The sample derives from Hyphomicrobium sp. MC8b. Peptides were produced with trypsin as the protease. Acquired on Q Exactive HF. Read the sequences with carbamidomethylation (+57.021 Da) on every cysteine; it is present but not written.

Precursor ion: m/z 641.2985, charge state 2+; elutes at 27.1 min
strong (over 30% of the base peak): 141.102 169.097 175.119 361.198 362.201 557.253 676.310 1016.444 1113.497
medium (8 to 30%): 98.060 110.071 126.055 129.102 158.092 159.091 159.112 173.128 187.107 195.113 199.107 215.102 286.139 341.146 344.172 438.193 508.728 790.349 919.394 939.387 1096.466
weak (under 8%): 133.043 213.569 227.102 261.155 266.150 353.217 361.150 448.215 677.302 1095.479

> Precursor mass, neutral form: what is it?
With 1.00728 as the proton mass, (m/z − 1.00728) × 2 = 1280.582 Da.

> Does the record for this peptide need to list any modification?
Nope.

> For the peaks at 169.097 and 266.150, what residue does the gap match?
Spacing 97.053 -> proline (P), residue mass 97.053.

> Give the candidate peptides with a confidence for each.
APPPENPMSADR [99%]

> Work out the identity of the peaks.
141.102 (a2) | 158.092 (y1-17) | 169.097 (b2) | 175.119 (y1) | 195.113 (PP internal) | 199.107 (PE-28 internal) | 227.102 (PE internal) | 266.150 (b3) | 341.146 (PEN internal) | 448.215 (y4) | 508.728 (y9^2) | 557.253 (y10^2) | 676.310 (y6) | 790.349 (y7) | 919.394 (y8) | 1016.444 (y9) | 1095.479 (y10-18) | 1096.466 (y10-17) | 1113.497 (y10)

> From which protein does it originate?
Two-component system, response regulator RegA (SAMN04488557_0031, A0A1I7MTG7, Hyphomicrobium facile), residues 136 to 147 (not unique: other genes encoding it, 1).

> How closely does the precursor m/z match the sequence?
The expected m/z is 641.2982, making the error +0.4 ppm.